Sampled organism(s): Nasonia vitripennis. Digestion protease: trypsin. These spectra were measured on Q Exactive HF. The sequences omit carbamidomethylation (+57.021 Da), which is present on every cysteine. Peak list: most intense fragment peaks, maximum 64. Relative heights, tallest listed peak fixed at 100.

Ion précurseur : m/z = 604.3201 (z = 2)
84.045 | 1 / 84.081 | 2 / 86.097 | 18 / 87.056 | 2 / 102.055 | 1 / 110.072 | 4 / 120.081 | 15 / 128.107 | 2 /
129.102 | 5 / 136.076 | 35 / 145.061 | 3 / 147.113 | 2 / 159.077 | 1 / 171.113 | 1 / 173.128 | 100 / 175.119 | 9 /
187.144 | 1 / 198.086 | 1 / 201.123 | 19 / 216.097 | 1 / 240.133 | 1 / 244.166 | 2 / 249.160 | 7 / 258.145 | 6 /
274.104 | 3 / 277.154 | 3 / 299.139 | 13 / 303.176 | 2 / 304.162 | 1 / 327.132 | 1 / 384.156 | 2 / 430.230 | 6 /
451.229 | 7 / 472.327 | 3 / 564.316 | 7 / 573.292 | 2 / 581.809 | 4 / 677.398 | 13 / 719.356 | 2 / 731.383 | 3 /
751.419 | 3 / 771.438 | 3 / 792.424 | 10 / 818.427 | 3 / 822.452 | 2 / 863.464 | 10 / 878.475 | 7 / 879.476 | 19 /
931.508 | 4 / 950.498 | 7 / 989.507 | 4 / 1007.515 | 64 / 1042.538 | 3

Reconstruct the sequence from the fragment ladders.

Precursor m/z = 604.3201, charge = 2+, neutral mass = 1206.626 Da.

Starting from water plus a proton (19.018), the y series reads from the C-terminus:
y1 175.119: +156.101 = R
y2 304.162: +129.043 = E
y3 451.229: +147.067 = F
y4 564.316: +113.087 = L/I
y5 677.398: +113.082 = L/I
y6 792.424: +115.026 = D
y7 863.464: +71.040 = A
y8 950.498: +87.034 = S
y9 1007.515: +57.017 = G
Intact peptide (MH+) less the final y ion: 200.12 = a gap that may be L/I + S, or T + V (this step gives no order)

b ladder (N-terminus first), start = proton (1.007):
b2 201.123: +200.116 = a gap that may be L/I + S, or T + V (this step gives no order)
b3 258.145: +57.022 = G

From these steps alone: [200.116]GSADLLFER. Any L could be I.

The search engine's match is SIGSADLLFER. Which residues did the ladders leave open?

Gap 200.116 -> SI (200.116)
Peptide mass: 1206.624 Da (calculated).

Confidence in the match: confident
Peak assignments:
175.119 → y1
304.162 → y2
451.229 → y3
564.316 → y4
677.398 → y5
792.424 → y6
863.464 → y7
950.498 → y8
1007.515 → y9
201.123 → b2
258.145 → b3
989.507 → y9-H2O
240.133 → b3-H2O
173.128 → a2
145.061 → int. GS
159.077 → int. SA
171.113 → int. IG
198.086 → int. GSA-H2O
216.097 → int. GSA
274.104 → int. SAD
84.045 → imm E-H2O
86.097 → imm L/I
102.055 → imm E
120.081 → imm F